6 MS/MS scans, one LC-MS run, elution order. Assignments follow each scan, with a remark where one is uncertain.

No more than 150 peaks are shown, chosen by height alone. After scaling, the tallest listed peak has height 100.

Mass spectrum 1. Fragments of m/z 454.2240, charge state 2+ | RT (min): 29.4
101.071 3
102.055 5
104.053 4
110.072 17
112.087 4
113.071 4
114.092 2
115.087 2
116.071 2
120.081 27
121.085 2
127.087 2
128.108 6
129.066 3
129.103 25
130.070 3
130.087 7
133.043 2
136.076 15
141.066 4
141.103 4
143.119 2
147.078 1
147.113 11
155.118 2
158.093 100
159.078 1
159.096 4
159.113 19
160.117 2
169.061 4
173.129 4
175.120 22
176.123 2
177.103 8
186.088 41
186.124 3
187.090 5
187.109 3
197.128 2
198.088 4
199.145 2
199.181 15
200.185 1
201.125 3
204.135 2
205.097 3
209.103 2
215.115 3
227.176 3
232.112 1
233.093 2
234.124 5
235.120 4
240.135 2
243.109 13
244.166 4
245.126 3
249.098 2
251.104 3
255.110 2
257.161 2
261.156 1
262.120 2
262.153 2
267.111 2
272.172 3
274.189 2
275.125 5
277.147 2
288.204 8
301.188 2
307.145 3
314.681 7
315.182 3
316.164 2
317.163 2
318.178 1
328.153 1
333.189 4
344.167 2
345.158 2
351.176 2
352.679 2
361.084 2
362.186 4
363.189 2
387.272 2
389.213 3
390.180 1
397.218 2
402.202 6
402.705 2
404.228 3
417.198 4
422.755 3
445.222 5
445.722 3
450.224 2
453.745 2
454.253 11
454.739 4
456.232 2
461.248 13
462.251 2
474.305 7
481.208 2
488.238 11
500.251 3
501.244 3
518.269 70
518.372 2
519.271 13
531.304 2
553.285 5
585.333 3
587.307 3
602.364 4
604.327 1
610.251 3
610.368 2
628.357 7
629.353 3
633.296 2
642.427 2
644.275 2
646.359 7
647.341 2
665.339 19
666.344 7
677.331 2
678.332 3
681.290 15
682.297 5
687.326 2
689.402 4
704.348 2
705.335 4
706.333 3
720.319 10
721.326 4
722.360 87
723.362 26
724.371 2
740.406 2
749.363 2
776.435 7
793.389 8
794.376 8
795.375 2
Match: (cam)-GAGFGGAASR, probability 0.70
Peak identities: 175.12 y1 | 262.15 y2 | 333.19 y3 | 404.23 y4 | 461.25 y5 | 518.27 y6 | 665.34 y7 | 722.36 y8 | 186.09 b2 | 243.11 b3 | 390.18 b4 | 245.13 y2-NH3 | 316.16 y3-NH3 | 501.24 y6-NH3 | 704.35 y8-H2O | 705.34 y8-NH3 | 352.68 y8-H2O^2+ | 158.09 a2 | 215.12 a3 | 362.19 a4 | 445.22 precursor-H2O^2+ | 101.07 internal AG-CO | 129.07 internal AG | 141.07 internal AS-H2O | 159.08 internal AS | 177.10 internal GF-CO | 205.10 internal GF | 262.12 internal GFG | 112.09 immonium R-NH3 | 120.08 immonium F | 121.09 immonium F isotope | 159.10 a2 isotope | 176.12 y1 isotope | 187.09 b2 isotope | 445.72 precursor-H2O^2+ isotope | 462.25 y5 isotope | 519.27 y6 isotope | 666.34 y7 isotope | 706.33 y8-NH3 isotope | 723.36 y8 isotope | 724.37 y8 2nd isotope

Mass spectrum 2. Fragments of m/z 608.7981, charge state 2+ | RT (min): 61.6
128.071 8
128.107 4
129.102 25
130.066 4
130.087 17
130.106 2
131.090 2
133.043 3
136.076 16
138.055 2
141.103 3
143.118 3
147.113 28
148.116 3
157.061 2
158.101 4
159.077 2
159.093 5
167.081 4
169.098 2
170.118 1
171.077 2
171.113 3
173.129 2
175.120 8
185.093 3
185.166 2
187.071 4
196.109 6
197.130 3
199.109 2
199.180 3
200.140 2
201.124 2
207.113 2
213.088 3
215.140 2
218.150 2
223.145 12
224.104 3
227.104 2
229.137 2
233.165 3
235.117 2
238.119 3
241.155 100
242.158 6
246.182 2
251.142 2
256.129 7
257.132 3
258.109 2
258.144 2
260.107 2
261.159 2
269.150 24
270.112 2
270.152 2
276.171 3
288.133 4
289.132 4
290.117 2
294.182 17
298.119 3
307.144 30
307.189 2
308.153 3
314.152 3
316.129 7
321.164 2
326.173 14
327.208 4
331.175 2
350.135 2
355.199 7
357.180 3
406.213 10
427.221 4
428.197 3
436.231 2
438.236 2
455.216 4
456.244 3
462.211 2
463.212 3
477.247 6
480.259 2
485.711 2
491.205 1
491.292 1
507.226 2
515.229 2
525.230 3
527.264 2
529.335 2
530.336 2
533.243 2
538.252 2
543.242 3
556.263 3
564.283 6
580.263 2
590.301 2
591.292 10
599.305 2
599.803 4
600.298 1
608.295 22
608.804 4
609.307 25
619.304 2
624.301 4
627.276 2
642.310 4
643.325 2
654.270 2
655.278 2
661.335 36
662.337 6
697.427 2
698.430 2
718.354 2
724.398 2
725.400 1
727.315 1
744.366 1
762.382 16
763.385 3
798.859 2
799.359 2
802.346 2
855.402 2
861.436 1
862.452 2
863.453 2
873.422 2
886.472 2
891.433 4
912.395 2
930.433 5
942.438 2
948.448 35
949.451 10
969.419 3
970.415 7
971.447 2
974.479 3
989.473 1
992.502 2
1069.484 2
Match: (+26)-ELGETPSAVC(cam)K, probability 0.90
Order taken from the database: E1-L2
Peak identities: 147.11 y1 | 307.14 y2 | 406.21 y3 | 477.25 y4 | 564.28 y5 | 661.34 y6 | 331.18 y6^2+ | 762.38 y7 | 891.43 y8 | 948.45 y9 | 269.15 b2 | 326.17 b3 | 455.22 b4 | 556.26 b5 | 129.10 y1-H2O | 130.09 y1-NH3 | 289.13 y2-H2O | 290.12 y2-NH3 | 643.33 y6-H2O | 744.37 y7-H2O | 873.42 y8-H2O | 930.43 y9-H2O | 251.14 b2-H2O | 538.25 b5-H2O | 128.07 a1 | 241.16 a2 | 427.22 a4 | 143.12 internal LG-CO | 159.08 internal SA | 167.08 internal PS-H2O | 171.11 internal LG | 185.09 internal PS | 187.07 internal GE | 199.11 internal TP | 238.12 internal PSA-H2O | 256.13 internal PSA | 258.14 internal SAV | 260.11 internal VC(cam) | 355.20 internal PSAV | 357.18 internal TPSA | 515.23 internal PSAVC(cam) | 133.04 immonium C(cam) | 130.11 y1-H2O isotope | 131.09 y1-NH3 isotope | 148.12 y1 isotope | 242.16 a2 isotope | 270.15 b2 isotope | 662.34 y6 isotope | 763.39 y7 isotope | 949.45 y9 isotope

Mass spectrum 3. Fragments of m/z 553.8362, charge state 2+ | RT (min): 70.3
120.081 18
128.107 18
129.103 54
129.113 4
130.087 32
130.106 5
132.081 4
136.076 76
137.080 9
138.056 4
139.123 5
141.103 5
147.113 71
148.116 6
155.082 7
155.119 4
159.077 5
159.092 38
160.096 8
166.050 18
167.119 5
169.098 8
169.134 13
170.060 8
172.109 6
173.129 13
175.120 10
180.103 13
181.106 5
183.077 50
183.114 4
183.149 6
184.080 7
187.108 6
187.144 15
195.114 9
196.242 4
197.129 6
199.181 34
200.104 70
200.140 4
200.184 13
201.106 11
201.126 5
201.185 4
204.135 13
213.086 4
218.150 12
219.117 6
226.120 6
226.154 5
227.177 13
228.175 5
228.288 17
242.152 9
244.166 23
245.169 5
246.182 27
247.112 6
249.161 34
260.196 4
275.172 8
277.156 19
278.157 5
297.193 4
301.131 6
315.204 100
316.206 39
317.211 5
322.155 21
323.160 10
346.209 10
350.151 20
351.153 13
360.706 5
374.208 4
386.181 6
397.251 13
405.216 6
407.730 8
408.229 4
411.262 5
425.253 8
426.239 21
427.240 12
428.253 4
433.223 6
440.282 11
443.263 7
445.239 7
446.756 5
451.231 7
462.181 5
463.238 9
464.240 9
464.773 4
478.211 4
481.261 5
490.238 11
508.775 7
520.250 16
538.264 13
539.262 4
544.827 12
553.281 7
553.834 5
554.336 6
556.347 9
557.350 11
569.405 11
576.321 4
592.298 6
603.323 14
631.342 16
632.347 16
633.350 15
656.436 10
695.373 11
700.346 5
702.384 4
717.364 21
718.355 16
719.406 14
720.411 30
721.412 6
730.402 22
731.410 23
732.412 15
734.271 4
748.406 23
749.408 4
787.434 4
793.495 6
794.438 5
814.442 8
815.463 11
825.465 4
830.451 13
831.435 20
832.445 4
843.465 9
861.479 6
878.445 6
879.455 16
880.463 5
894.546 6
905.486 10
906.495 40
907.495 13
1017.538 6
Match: (ac)-IGTHSPLIVK, probability 0.75
Peak identities: 147.11 y1 | 246.18 y2 | 569.41 y5 | 656.44 y6 | 793.50 y7 | 397.25 y7^2+ | 894.55 y8 | 451.23 b4 | 538.26 b5 | 748.41 b7 | 861.48 b8 | 129.10 y1-H2O | 130.09 y1-NH3 | 195.11 b2-H2O | 433.22 b4-H2O | 520.25 b5-H2O | 128.11 a1 | 720.41 a7 | 544.83 precursor-H2O^2+ | 553.83 precursor^2+ | 411.26 internal SPLI | 130.11 y1-H2O isotope | 148.12 y1 isotope | 539.26 b5 isotope | 554.34 precursor^2+ isotope | 721.41 a7 isotope | 749.41 b7 isotope

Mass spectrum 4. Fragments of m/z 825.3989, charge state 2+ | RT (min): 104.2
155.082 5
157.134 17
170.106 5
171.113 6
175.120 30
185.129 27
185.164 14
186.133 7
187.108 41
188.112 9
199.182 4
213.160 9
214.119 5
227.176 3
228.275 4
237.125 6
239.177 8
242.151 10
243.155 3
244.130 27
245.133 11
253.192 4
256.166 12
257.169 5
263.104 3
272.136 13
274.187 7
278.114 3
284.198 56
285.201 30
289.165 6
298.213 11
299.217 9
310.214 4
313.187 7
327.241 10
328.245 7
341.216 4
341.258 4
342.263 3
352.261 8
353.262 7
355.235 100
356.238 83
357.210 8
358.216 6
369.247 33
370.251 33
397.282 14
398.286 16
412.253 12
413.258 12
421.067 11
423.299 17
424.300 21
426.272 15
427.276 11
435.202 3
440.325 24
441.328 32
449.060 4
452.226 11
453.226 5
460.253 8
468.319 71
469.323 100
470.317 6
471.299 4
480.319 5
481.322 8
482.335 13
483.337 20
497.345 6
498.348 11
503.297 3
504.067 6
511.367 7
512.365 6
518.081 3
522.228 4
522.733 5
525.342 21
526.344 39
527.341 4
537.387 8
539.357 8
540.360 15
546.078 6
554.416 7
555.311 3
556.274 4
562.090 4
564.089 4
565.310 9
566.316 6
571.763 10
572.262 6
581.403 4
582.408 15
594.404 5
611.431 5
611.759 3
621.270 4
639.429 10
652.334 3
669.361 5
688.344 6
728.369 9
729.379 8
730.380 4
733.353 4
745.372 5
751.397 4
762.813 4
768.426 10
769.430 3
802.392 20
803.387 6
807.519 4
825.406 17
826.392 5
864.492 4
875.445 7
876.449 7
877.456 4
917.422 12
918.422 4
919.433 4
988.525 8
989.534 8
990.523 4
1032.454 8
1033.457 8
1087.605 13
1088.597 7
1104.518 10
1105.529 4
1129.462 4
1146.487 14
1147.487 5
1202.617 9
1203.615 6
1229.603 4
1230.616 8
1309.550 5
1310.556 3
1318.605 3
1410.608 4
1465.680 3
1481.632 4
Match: none found

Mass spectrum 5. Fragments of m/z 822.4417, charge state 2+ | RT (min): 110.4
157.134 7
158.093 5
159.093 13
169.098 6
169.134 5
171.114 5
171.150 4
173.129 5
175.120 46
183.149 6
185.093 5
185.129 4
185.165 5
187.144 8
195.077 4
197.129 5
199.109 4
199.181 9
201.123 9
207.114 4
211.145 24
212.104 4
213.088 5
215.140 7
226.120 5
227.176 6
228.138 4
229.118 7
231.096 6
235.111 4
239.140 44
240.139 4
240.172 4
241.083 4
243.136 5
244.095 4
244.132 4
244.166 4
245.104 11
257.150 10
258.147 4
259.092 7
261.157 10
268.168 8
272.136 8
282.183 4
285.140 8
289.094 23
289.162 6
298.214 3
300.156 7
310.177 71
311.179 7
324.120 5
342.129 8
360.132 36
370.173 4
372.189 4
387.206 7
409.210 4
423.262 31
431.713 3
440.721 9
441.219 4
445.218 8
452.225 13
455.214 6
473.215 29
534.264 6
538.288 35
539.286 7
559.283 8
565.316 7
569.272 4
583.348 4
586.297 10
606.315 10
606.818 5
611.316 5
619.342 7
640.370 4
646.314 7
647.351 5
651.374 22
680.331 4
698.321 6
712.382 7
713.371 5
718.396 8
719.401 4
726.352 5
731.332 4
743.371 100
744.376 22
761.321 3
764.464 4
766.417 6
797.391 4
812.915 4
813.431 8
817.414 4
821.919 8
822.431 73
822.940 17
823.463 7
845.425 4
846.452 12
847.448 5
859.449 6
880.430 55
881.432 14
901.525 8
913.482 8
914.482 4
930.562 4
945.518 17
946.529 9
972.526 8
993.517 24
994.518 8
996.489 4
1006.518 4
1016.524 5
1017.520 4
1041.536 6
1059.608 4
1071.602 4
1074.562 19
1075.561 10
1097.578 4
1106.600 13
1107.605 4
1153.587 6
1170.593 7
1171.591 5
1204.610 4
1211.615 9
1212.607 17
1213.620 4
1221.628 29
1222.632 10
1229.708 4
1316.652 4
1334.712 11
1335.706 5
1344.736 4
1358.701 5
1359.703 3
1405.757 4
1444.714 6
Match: (fo)-PLAIDLLHPSPASER, probability 0.85
Species: Bombyx mori; Order taken from the database: P1-L2, P11-E14
Peak identities: 175.12 y1 | 559.28 y5 | 646.31 y6 | 743.37 y7 | 372.19 y7^2+ | 880.43 y8 | 440.72 y8^2+ | 993.52 y9 | 1106.60 y10 | 1221.63 y11 | 611.32 y11^2+ | 1334.71 y12 | 1405.76 y13 | 239.14 b2 | 310.18 b3 | 423.26 b4 | 538.29 b5 | 651.37 b6 | 764.46 b7 | 901.53 b8 | 158.09 y1-NH3 | 431.71 y8-H2O^2+ | 1204.61 y11-NH3 | 211.15 a2 | 282.18 a3 | 813.43 precursor-H2O^2+ | 157.13 internal LA-CO | 169.10 internal PA | 185.09 internal PS | 185.13 internal LA | 199.18 internal LL-CO | 201.12 internal ID-CO | 227.18 internal LL | 229.12 internal ID | 298.21 internal LAI | 300.16 internal AID | 311.18 b3 isotope | 441.22 y8^2+ isotope | 539.29 b5 isotope | 744.38 y7 isotope | 881.43 y8 isotope | 994.52 y9 isotope | 1107.61 y10 isotope | 1222.63 y11 isotope | 1335.71 y12 isotope

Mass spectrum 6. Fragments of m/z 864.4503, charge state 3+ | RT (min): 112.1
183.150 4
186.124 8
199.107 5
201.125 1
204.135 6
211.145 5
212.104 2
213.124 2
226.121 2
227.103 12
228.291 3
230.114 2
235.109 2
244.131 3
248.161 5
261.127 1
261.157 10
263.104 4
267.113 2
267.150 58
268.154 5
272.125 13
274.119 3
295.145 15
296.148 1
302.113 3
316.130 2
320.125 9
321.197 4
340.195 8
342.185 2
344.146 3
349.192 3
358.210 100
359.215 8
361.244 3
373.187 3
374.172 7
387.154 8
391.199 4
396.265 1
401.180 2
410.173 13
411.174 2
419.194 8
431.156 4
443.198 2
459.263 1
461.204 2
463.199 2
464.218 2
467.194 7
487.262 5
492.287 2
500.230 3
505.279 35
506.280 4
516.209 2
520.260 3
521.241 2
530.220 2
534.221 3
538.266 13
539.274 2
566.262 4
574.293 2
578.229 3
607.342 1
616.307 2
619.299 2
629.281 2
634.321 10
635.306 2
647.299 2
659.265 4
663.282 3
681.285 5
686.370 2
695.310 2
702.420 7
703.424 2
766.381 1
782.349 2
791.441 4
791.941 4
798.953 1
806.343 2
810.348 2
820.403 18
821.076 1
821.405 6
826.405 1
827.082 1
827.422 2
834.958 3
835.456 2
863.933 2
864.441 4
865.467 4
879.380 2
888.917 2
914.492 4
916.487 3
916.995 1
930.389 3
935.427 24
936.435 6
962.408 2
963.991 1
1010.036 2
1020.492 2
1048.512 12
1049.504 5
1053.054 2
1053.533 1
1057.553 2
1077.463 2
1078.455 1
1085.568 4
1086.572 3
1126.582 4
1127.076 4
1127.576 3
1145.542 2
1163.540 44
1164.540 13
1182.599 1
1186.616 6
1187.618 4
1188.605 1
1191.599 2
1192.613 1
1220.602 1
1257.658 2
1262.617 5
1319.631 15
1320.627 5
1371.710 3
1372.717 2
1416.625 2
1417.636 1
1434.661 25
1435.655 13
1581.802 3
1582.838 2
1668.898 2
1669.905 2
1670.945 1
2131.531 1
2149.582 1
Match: IPEFSWYSPIK(cam)TGYYPLMLTK, probability 0.40
Peak identities: 248.16 y2 | 361.24 y3 | 492.29 y4 | 702.42 y6 | 1085.57 y9 | 1186.62 y10 | 686.37 y11^2+ | 791.44 y13^2+ | 1668.90 y14 | 834.96 y14^2+ | 916.49 y15^2+ | 1053.05 y17^2+ | 1126.58 y18^2+ | 211.15 b2 | 487.26 b4 | 574.29 b5 | 1220.60 b10 | 1182.60 y19-NH3^2+ | 183.15 a2 | 459.26 a4 | 1192.61 a10 | 703.42 y6 isotope | 791.94 y13^2+ isotope | 835.46 y14^2+ isotope | 917.00 y15^2+ isotope | 1086.57 y9 isotope | 1127.08 y18^2+ isotope | 1127.58 y18^2+ 2nd isotope | 1187.62 y10 isotope | 1669.91 y14 isotope

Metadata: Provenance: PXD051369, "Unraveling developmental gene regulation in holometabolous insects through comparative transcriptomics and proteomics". Species sampled: Bombyx mori. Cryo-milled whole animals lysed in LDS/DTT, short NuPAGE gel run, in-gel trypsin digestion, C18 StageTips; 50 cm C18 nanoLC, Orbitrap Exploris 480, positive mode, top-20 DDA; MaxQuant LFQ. The sample: material: whole animal; time: pupa, day 3 post-pupation; stage: pupa. The proteins were cleaved with trypsin. Run on Orbitrap Exploris 480, fragmented with HCD.